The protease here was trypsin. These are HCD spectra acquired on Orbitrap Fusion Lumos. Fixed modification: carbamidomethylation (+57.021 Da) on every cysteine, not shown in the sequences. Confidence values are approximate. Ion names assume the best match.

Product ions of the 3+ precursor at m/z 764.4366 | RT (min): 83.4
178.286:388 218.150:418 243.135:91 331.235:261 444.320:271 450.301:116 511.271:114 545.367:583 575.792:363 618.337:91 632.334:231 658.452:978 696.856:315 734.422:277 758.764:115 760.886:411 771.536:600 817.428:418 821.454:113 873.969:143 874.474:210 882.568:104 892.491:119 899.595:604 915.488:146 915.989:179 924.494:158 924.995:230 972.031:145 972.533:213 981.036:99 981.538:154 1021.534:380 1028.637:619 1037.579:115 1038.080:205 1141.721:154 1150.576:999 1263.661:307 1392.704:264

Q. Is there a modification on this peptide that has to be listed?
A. No modifications to list.

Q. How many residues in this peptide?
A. Length: 21 residues.

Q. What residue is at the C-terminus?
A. Lysine (K)

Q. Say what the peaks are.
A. 218.150 y_2; 331.235 y_3; 444.320 y_4; 545.367 y_5; 658.452 y_6; 771.536 y_7; 899.595 y_8; 450.301 y_8^2; 1028.637 y_9; 1141.721 y_10; 734.422 b_7; 821.454 b_8; 892.491 b_9; 1021.534 b_10; 511.271 b_10^2; 1150.576 b_11; 575.792 b_11^2; 1263.661 b_12; 632.334 b_12^2; 1392.704 b_13; 696.856 b_13^2; 760.886 b_14^2; 817.428 b_15^2; 873.969 b_16^2; 924.494 b_17^2; 981.036 b_18^2; 1037.579 b_19^2; 882.568 y_8-NH3; 874.474 b_9-H2O; 915.488 b_17-H2O^2; 915.989 b_17-NH3^2; 972.031 b_18-H2O^2; 758.764 prec-NH3^3; 243.135 internal EI; 924.995 b_17^2 iso1; 972.533 b_18-H2O^2 iso1; 981.538 b_18^2 iso1; 1038.080 b_19^2 iso1

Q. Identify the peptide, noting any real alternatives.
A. AEILHGISAEELEQLITLIAK [99%]

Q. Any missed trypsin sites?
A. No.

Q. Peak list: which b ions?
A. b7, b8, b9, b10, b11, b12, b13, b14, b15, b16, b17, b18 and b19.